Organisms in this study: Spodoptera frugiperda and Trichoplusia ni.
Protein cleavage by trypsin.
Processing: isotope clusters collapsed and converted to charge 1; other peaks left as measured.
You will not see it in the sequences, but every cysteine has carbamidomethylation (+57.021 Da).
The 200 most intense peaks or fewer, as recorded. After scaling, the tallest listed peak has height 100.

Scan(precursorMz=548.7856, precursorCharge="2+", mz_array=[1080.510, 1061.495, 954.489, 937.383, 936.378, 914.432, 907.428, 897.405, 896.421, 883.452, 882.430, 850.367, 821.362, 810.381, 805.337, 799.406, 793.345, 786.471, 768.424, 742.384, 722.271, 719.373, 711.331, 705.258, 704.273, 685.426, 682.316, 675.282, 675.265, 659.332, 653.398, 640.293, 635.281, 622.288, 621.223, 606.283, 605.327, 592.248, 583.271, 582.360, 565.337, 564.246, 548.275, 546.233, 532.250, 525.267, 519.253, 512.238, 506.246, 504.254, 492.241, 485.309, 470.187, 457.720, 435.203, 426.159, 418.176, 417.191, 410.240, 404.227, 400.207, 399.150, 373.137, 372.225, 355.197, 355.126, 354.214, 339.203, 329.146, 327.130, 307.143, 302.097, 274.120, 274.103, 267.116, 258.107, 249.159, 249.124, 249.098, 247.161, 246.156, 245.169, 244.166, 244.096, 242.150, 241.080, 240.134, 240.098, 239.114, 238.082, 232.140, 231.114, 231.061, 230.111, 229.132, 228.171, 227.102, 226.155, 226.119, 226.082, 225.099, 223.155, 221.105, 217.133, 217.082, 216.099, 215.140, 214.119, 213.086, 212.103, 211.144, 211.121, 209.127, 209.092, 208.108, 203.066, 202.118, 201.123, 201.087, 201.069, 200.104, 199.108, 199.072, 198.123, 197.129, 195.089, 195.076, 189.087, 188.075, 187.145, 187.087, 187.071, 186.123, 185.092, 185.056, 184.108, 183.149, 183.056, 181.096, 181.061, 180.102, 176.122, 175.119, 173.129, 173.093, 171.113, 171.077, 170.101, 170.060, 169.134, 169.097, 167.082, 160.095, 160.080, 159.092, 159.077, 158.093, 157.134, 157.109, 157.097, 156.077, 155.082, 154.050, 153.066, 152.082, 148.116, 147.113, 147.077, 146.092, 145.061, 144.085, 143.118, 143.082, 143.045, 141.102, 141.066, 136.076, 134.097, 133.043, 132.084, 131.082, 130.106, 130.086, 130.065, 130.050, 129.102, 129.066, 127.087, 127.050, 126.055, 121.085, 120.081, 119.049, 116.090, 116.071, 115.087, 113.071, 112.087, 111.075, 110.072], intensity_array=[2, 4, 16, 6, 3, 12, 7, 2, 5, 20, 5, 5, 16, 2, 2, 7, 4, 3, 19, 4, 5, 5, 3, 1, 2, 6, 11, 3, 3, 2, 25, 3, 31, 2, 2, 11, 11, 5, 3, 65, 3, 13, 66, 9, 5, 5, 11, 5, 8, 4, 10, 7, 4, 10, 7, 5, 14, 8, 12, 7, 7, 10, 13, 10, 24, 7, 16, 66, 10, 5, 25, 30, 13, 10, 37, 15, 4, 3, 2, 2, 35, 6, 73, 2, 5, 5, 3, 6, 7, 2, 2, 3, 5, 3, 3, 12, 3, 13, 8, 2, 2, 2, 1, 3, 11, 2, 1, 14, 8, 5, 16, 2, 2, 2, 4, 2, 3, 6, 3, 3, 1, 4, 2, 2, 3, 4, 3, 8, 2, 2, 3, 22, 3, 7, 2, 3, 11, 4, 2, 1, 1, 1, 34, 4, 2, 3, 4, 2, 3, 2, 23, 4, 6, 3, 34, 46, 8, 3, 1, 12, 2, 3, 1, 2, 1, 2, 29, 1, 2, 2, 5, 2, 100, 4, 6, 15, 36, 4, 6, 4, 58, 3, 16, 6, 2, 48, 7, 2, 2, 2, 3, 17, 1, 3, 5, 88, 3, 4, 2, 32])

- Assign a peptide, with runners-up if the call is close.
  AAADDAPLQPK [0.99]

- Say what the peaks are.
  - 115.09: a(2)
- 116.09: a(2) isotope
- 129.10: y(1)-H2O
- 130.09: y(1)-NH3
- 143.08: b(2)
- 144.09: b(2) isotope
- 147.11: y(1)
- 148.12: y(1) isotope
- 186.12: a(3)
- 214.12: b(3)
- 226.16: y(2)-H2O
- 244.17: y(2)
- 245.17: y(2) isotope
- 258.11: internal-AAD
- 302.10: internal-ADD
- 329.15: b(4)
- 339.20: internal-PLQ
- 354.21: y(3)-H2O
- 355.20: y(3)-NH3
- 372.23: y(3)
- 373.14: internal-AADD
- 399.15: internal-DDAP
- 410.24: internal-APLQ
- 426.16: b(5)-H2O
- 485.31: y(4)
- 565.34: y(5)-NH3
- 582.36: y(5)
- 653.40: y(6)
- 768.42: y(7)
- 883.45: y(8)
- 954.49: y(9)

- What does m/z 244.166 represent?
  m/z 244.166 is assigned as y(2), that is, the last 2 residues (PK), charge 1+.

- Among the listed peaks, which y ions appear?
  y1, y2, y3, y4, y5, y6, y7, y8 and y9.

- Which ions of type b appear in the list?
  b2, b3 and b4.

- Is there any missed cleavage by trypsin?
  No site was missed.